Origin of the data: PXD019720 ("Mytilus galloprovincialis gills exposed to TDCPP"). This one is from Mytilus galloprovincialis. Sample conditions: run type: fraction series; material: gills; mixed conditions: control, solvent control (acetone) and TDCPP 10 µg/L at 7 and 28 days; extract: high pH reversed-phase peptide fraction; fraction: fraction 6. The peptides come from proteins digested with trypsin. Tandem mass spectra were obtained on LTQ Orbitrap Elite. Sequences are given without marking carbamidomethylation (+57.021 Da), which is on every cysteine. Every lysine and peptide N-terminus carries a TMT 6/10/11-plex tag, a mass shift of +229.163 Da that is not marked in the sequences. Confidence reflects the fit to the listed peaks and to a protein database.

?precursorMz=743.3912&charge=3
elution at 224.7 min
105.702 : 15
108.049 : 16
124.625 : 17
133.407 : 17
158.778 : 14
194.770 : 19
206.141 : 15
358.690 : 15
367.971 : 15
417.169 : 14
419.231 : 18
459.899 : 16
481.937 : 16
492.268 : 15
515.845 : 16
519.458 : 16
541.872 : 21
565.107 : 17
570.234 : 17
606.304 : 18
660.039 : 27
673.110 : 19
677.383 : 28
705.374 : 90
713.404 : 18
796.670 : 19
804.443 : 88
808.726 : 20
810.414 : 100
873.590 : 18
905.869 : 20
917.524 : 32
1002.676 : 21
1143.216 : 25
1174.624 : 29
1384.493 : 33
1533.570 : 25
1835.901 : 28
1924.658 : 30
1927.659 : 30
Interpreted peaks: y8 = 810.414; b2 = 492.268; b4 = 606.304; b5 = 705.374; b6 = 804.443; b7 = 917.524; b10 = 1174.624; a5 = 677.383
Likeliest peptide: FN[Deamidated]GGVVIAADMLGSYGSLAR
Confidence: 90%
Other contenders: none found
Elemental formula: C96[13C]4H159N24[15N]O30S
Precursor mass error: +0.3 ppm
Source protein: Proteasome subunit beta (MGAL_10B037470, A0A8B6BMX1)
Measured neutral mass: 2227.152 Da